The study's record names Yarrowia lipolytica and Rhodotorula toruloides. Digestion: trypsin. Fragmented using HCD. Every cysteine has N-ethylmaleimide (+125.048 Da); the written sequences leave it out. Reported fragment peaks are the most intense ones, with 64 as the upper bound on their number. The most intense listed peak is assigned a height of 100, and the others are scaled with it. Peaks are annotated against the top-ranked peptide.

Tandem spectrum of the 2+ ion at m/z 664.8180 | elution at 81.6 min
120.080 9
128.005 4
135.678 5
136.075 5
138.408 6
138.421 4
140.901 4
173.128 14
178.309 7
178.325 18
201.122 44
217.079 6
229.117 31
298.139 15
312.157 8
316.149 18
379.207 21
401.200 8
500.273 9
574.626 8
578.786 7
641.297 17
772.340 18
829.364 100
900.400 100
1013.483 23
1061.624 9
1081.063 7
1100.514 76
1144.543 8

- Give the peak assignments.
  379.21 is y3 +GFR, 641.30 is y5 +FD, 772.34 is y6 +M, 829.36 is y7 +G, 900.40 is y8 +A, 1013.48 is y9 +L, 1100.51 is y10 +S, 229.12 is b2 +VE, 316.15 is b3 +S, 500.27 is b5 +LA, 298.14 is b3-H2O, 201.12 is a2, 217.08 is ES internal, 401.20 is ESLA internal, 120.08 is imm F

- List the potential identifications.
  VESLAGMFDGFR
Chance of being right: 0.99
Next best: none

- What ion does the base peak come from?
  The peak at m/z 900.400 is assigned to y8, which represents the last 8 residues (AGMFDGFR), charge 1+.

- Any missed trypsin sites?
  Zero missed sites.

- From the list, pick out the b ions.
  b2, b3 and b5.

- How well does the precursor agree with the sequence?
  Theoretical m/z = 664.8188, thus error = -1.2 ppm.